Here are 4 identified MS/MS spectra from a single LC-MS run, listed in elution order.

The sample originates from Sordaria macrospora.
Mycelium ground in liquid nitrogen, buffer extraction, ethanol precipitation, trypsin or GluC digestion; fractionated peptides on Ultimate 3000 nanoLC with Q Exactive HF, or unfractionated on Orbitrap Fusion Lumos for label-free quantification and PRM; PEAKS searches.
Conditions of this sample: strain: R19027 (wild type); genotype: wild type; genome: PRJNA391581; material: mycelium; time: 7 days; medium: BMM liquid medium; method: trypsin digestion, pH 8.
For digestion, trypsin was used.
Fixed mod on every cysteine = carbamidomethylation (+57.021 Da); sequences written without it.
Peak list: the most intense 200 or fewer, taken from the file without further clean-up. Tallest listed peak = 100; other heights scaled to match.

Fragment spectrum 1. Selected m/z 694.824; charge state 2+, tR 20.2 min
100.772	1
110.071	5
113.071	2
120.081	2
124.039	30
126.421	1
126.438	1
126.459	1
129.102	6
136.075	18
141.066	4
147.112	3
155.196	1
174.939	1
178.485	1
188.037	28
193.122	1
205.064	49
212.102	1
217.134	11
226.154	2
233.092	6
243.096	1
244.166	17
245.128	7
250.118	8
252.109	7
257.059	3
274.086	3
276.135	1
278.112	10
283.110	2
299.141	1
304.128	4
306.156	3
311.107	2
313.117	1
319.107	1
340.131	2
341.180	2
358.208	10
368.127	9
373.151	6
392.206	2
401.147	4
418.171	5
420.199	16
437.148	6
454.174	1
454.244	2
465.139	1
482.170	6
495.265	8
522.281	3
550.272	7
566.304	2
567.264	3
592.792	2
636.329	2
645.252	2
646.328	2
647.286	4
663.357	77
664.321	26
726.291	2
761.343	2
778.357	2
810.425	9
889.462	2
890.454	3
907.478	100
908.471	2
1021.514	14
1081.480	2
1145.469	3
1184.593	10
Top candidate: GM(+15.99)YNPFPAHNPK
Certainty: 99%
Chemical formula: C63H89N17O17S
Bond coverage: 10 of 11
Fragment ions:
110.071: immonium H
120.081: immonium F
129.102: y1-H2O
136.075: immonium Y
141.066: b2-CH4SO
147.112: y1
205.064: b2
212.102: internal NP
217.134: internal PF-CO
226.154: y2-H2O
244.166: y2
245.128: internal PF
250.118: internal YN-CO
252.109: internal HN
278.112: internal YN
283.110: internal M(+15.99)Y-CO
304.128: b3-CH4SO
306.156: internal PAH
311.107: internal M(+15.99)Y
340.131: a3
341.180: y3-NH3
358.208: y3
368.127: b3
418.171: b4-CH4SO
420.199: internal PAHN
454.174: a4
454.244: y8++
465.139: b4-NH3
482.170: b4
495.265: y4
550.272: internal PFPAH
566.304: y5
592.792: y10++
646.328: y6-NH3
663.357: y6
664.321: internal PFPAHN
726.291: b6
810.425: y7
890.454: y8-NH3
907.478: y8
1021.514: y9
1081.480: b10-CH4SO
1184.593: y10

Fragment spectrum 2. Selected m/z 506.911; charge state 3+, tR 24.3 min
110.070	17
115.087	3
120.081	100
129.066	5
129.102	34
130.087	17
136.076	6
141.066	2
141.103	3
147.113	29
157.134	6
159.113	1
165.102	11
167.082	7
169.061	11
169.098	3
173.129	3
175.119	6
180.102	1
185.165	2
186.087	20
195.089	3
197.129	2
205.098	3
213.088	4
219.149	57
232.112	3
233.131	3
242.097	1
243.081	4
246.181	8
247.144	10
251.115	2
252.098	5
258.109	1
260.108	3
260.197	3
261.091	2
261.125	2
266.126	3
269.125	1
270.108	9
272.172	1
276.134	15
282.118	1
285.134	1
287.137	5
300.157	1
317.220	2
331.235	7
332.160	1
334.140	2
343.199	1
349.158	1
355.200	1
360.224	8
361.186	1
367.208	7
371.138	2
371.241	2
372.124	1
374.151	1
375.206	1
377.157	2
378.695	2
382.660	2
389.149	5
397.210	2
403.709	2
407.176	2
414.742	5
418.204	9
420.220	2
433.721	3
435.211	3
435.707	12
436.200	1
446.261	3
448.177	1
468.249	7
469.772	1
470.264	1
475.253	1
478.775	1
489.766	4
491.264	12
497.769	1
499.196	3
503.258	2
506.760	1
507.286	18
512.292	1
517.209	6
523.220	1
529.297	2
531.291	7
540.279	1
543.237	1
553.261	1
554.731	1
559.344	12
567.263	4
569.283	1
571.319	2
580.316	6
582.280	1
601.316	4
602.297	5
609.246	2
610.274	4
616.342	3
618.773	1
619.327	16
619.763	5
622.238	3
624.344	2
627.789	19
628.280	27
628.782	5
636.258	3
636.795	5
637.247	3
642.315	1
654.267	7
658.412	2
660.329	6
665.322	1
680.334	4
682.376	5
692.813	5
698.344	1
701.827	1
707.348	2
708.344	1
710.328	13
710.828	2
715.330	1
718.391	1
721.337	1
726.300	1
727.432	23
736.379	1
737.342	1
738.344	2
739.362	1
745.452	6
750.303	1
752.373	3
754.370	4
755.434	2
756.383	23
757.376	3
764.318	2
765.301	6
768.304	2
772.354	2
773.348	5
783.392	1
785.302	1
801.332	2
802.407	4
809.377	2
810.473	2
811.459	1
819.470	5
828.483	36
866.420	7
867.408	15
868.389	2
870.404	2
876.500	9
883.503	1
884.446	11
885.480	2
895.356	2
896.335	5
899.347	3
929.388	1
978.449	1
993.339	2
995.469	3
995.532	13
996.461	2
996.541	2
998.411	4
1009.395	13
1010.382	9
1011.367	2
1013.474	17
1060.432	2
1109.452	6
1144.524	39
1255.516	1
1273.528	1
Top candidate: VFQMEQHQMNVK
Certainty: 99%
Chemical formula: C65H103N19O19S2
Bond coverage: 11 of 11
Fragment ions:
110.070: immonium H
120.081: immonium F
129.102: y1-H2O
130.087: y1-NH3
147.113: y1
219.149: a2
232.112: internal QM-CO
243.081: internal ME-H2O
246.181: y2
247.144: b2
258.109: internal EQ
260.108: internal QM
261.091: internal ME
266.126: internal QH
276.134: internal FQ
343.199: y3-NH3
360.224: y3
371.138: internal QME-H2O
374.151: internal QMN
375.206: b3
378.695: y6++
389.149: internal QME
407.176: internal FQM
491.264: y4
517.209: internal QMEQ
602.297: y5-NH3
619.327: y5
627.789: y10-H2O++
636.795: y10++
710.328: y11++
710.828: y11++ iso1
739.362: y6-NH3
756.383: y6
867.408: y7-NH3
884.446: y7
995.469: y8-H2O
1013.474: y8
1144.524: y9

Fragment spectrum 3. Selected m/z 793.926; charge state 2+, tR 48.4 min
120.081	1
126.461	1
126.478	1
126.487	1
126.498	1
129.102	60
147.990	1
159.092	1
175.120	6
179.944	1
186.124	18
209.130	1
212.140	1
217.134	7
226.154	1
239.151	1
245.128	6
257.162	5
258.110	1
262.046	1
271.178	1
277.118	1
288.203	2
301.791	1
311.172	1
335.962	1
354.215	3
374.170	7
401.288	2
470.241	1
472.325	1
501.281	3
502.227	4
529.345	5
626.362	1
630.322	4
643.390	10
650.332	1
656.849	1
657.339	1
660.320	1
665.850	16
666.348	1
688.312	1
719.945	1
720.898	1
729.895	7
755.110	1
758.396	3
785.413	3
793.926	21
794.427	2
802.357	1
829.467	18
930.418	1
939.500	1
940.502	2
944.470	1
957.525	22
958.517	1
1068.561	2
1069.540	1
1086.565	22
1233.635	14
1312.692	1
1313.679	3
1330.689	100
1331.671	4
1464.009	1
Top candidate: AGKPFEQWNGALLR
Certainty: 99%
Chemical formula: C73H111N21O19
Bond coverage: 12 of 13
Fragment ions:
120.081: immonium F
159.092: immonium W
175.120: y1
186.124: internal GK
217.134: internal PF-CO
226.154: internal KP
239.151: b3-H2O
245.128: internal PF
257.162: b3
258.110: internal EQ
271.178: y2-NH3
277.118: internal FE
288.203: y2
354.215: b4
374.170: internal PFE
401.288: y3
472.325: y4
501.281: b5
502.227: internal PFEQ
529.345: y5
626.362: y6-NH3
630.322: b6
643.390: y6
650.332: b12++
656.849: y11-H2O++
657.339: y11-NH3++
665.850: y11++
666.348: y11++ iso1
688.312: internal PFEQW
720.898: y12-H2O++
729.895: y12++
785.413: precursor-NH3++
793.926: precursor++
794.427: precursor++ iso1
802.357: internal PFEQWN
829.467: y7
940.502: y8-NH3
944.470: b8
957.525: y8
1068.561: y9-H2O
1069.540: y9-NH3
1086.565: y9
1233.635: y10
1312.692: y11-H2O
1313.679: y11-NH3
1330.689: y11

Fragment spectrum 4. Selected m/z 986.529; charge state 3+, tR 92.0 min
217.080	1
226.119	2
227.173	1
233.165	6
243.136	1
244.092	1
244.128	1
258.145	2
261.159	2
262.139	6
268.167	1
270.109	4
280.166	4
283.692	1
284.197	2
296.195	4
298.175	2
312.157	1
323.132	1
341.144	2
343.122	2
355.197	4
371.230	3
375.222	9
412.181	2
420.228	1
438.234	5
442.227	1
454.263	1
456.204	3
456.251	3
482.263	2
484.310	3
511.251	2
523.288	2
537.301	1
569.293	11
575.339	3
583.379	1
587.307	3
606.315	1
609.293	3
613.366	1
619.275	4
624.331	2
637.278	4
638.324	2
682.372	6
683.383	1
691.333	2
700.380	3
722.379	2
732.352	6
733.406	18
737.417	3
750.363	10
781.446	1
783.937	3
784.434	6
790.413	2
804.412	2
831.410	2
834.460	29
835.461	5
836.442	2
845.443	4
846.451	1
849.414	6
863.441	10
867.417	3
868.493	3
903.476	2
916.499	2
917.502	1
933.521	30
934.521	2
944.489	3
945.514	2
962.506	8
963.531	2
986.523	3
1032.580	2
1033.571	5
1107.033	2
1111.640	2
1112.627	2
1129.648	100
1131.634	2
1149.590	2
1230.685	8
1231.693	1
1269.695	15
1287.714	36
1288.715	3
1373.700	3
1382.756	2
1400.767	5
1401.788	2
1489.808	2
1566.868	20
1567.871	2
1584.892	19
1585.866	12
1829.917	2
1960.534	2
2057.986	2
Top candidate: YSESGLLLVADGPAPSLGTPVVTGTTVIDK
Certainty: 99%
Chemical formula: C132H217N31O45
Bond coverage: 17 of 29
Fragment ions:
217.080: internal SE
226.119: internal GPA
227.173: internal LL
244.092: internal ADG
244.128: y2-H2O
258.145: internal SGL
262.139: y2
270.109: internal DGP
280.166: internal PSL-H2O
284.197: internal GLL
296.195: internal PVV
298.175: internal PSL
341.144: internal ADGP
355.197: internal PSLG
371.230: internal SGLL
375.222: y3
454.263: internal PVVTG
523.288: internal PAPSLG
575.339: y5
619.275: b6-H2O
637.278: b6
732.352: b7-H2O
733.406: y7
750.363: b7
783.937: y16-H2O++
784.434: y16-NH3++
834.460: y8
835.461: y8 iso1
845.443: b8-H2O
846.451: b8-H2O iso1
863.441: b8
868.493: y18-NH3++
916.499: y9-NH3
917.502: y9-NH3 iso1
933.521: y9
934.521: a9
944.489: b9-H2O
962.506: b9
986.523: precursor+++
1032.580: y10
1033.571: b10
1111.640: y11-H2O
1112.627: y11-NH3
1129.648: y11
1230.685: y12
1231.693: y12 iso1
1269.695: y13-H2O
1287.714: y13
1288.715: y13 iso1
1373.700: b14
1400.767: y14
1566.868: y16-H2O
1567.871: y16-H2O iso1
1584.892: y16